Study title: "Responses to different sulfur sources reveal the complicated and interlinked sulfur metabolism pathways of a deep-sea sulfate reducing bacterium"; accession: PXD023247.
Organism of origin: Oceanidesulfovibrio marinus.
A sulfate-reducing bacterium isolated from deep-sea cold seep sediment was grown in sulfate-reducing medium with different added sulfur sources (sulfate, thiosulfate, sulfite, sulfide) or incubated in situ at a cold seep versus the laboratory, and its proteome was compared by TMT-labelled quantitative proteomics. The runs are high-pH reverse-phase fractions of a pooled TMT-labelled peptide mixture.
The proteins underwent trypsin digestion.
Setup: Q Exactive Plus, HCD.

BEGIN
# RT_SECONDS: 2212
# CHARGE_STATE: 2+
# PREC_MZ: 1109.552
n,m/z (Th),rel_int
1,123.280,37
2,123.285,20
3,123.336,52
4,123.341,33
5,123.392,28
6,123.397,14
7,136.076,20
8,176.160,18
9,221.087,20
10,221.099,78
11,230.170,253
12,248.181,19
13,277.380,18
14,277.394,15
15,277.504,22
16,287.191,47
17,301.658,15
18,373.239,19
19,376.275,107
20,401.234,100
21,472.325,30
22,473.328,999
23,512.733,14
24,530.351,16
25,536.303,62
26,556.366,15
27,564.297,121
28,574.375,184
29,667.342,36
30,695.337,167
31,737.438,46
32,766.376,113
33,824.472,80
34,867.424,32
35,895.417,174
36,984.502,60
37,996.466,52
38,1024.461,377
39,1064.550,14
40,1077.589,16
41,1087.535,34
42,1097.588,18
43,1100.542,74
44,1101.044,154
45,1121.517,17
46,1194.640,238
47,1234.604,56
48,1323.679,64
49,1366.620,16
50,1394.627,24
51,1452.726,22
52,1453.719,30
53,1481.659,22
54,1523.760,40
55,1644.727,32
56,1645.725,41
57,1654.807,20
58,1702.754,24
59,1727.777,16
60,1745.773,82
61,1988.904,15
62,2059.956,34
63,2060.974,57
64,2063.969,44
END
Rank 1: (tmt)-GNYMAEEPLC(cam)SYTPK(tmt) (very high)
PTMs: a TMT 6/10/11-plex tag on the N-terminus, carbamidomethylation on C10 and a TMT 6/10/11-plex tag on K15 | Elemental formula: C92[13C]8H154N20[15N]2O30S2 | Share of listed intensity explained: 85% | Bonds covered: 14 of 14 | Protein's organism: Oceanidesulfovibrio marinus | Residues the ladder does not order: none
Peak identities:
ion	m/z
y2	473.328
b7	1024.461
intact tag	230.170
y8	1194.640
y3	574.375
b6	895.417
b4	695.337
precursor-NH3++	1101.044
b3	564.297
b5	766.376
y1	376.275
b2	401.234
b13	1745.773
y5	824.472
precursor-H2O++	1100.542
y9	1323.679
a3	536.303
y6	984.502
b9	1234.604
a7	996.466
b1	287.191
y4	737.438
b12 isotope	1645.725
y11	1523.760
a4	667.342
b12	1644.727
a6	867.424
y10 isotope	1453.719
b10	1394.627
y10	1452.726
b11	1481.659
immonium Y	136.076
y12	1654.807
a2	373.239
y7	1097.588
b8	1121.517
y3-H2O	556.366